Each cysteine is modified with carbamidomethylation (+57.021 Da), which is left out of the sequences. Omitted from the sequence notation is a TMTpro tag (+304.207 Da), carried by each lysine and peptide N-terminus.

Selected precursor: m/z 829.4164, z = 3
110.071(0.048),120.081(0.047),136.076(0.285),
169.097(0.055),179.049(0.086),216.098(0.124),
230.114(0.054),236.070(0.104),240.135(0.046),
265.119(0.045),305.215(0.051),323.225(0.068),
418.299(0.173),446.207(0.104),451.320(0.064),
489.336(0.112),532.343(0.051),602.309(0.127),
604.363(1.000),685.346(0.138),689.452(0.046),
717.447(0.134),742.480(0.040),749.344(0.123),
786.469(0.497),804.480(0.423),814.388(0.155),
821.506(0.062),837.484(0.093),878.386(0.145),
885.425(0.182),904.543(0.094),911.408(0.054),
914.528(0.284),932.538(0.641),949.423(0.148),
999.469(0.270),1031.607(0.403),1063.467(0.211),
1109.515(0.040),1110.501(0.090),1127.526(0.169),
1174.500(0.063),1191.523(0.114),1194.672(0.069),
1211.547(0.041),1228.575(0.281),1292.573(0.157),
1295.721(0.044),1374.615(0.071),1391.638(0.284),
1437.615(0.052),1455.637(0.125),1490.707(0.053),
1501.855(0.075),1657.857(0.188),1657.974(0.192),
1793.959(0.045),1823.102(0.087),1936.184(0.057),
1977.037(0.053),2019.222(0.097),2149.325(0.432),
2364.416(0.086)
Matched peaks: y(1) = 179.049, y(2) = 236.070, y(4) = 446.207, y(5) = 602.309, y(6) = 749.344, y(7) = 878.386, y(8) = 949.423, y(9) = 1063.467, y(10) = 1191.523, y(11) = 1292.573, y(12) = 1455.637, b(1) = 418.299, b(2) = 489.336, b(3) = 604.363, b(4) = 717.447, b(5) = 804.480, b(6) = 932.538, b(7) = 1031.607, b(8) = 1194.672, b(9) = 1295.721, y(6)-CH4SO = 685.346, y(7)-CH4SO = 814.388, y(8)-CH4SO = 885.425, y(9)-CH4SO = 999.469, y(10)-CH4SO = 1127.526, y(10)-NH3 = 1174.500, y(11)-CH4SO = 1228.575, y(12)-CH4SO = 1391.638, y(12)-H2O = 1437.615, y(13)-CH4SO = 1490.707, b(5)-H2O = 786.469, b(6)-H2O = 914.528, b(15)-CH4SO = 1977.037, a(4) = 689.452, a(6) = 904.543, internal SQ = 216.098, internal TQ = 230.114, internal YT = 265.119, imm(Y) = 136.076, cleaved tag = 305.215
Candidate sequences:
* IADISQVYTQNAEM(+15.99)RPLGC (prob. 99%)
Chemical formula: C99[13C]7H173N27[15N]2O35S2 | Calculated mass: 2485.2266 Da | Precursor error: +0.3 ppm | Cleavages seen: 17 of 18 | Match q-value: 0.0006 | Source protein: Proteasome subunit alpha type-6 (Psma6, P60901) | Observed mass: 2485.227 Da | Cleavage: one end was not made by the enzyme

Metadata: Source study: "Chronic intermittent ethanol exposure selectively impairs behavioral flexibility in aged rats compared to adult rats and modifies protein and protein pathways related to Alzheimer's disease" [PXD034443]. Species of origin: Rattus norvegicus. Conditions of this sample: material: hippocampus; time: young adult (8 weeks old at start); tmt mix: ethanol gavage and water gavage rats; fraction: 3. Digestion was done with trypsin. Spectrometer: Q Exactive HF.